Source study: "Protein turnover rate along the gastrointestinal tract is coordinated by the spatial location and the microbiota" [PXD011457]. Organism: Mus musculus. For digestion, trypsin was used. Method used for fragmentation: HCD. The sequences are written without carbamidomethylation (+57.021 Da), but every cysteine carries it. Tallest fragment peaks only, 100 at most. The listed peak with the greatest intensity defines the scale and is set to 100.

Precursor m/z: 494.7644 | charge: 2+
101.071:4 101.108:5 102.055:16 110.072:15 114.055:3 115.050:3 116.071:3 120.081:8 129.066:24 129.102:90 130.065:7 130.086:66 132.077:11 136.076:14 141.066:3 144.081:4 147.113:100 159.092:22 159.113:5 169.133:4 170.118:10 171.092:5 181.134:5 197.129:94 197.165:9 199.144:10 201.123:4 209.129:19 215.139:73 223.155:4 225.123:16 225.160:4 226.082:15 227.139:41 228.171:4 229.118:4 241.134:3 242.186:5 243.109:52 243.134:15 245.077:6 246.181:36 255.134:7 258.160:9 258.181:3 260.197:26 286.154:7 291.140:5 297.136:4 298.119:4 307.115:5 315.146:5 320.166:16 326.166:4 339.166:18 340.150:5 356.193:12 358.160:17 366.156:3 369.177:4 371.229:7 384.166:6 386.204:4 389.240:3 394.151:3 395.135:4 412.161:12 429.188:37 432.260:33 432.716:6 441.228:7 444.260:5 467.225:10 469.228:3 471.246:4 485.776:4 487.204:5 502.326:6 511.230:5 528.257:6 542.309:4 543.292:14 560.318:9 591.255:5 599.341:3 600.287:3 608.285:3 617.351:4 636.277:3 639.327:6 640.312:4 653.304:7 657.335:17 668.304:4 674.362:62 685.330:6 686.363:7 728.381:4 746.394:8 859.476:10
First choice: EVELEELK
Chance of being right: 99%
Mods: none; Formula: C43H73N9O17; Mass error: +1.8 ppm; Explained intensity: 27%; Neutral mass: 987.514 Da; Order not fixed by the main ion series: none
Ion assignments: 101.11 [K immonium] | 102.06 [a1] | 129.10 [y1-H2O] | 130.09 [y1-NH3] | 147.11 [y1] | 201.12 [a2] | 229.12 [b2] | 260.20 [y2] | 340.15 [b3-H2O] | 358.16 [b3] | 371.23 [y3-H2O] | 389.24 [y3] | 471.25 [b4] | 600.29 [b5] | 859.48 [y7]
Probable second peptide in the scan: KLEDLELK (2+), giving 242.19 [b2] | 502.33 [y4] | 599.34 [b5] | 617.35 [y5] | 728.38 [b6] | 746.39 [y6]